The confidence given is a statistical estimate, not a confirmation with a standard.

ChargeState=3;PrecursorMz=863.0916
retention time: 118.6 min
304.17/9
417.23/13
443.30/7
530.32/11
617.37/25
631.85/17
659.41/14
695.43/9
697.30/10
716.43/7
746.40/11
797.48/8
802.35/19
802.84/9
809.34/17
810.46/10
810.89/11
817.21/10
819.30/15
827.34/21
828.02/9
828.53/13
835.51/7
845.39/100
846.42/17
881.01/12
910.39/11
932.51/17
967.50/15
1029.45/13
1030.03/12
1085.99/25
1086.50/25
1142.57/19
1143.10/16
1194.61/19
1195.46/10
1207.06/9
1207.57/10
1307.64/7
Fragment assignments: 304.17 [y2] | 417.23 [y3] | 530.32 [y4] | 659.41 [y5] | 845.39 [y6] | 932.51 [y7] | 1194.61 [y9] | 1307.64 [y10] | 810.89 [y13++] | 695.43 [b4] | 809.34 [b5] | 910.39 [b6] | 967.50 [b7] | 697.30 [b11++] | 1029.45 [b16++] | 1085.99 [b17++] | 1142.57 [b18++] | 1207.57 [b19++] | 827.34 [y6-H2O] | 881.01 [y15-H2O++] | 631.85 [b10-H2O++] | 810.46 [b5 M+1] | 846.42 [y6 M+1] | 1195.46 [y9 M+1]
Interpretation: [TMTpro]-ADGFNTGPSELDFSWEILER
Certainty: high
Close rivals: none
Modified residues: a TMTpro tag on the N-terminus
Calculated mass: 2586.2563 Da
Error: -1.3 ppm
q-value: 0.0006
Species: Streptomyces formicae
Neutral mass: 2586.253 Da
Order not shown by the fragments: A1-F4, P8-E10, D12-F13

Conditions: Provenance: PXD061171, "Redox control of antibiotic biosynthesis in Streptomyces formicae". The biological material was derived from Streptomyces formicae. Sample details: material: whole-cell biomass; medium: SFM agar; time: 5 days growth. The digesting enzyme was trypsin. Acquired on Orbitrap Eclipse with CID. Low-resolution MS/MS; allow 0.5 m/z on fragment masses.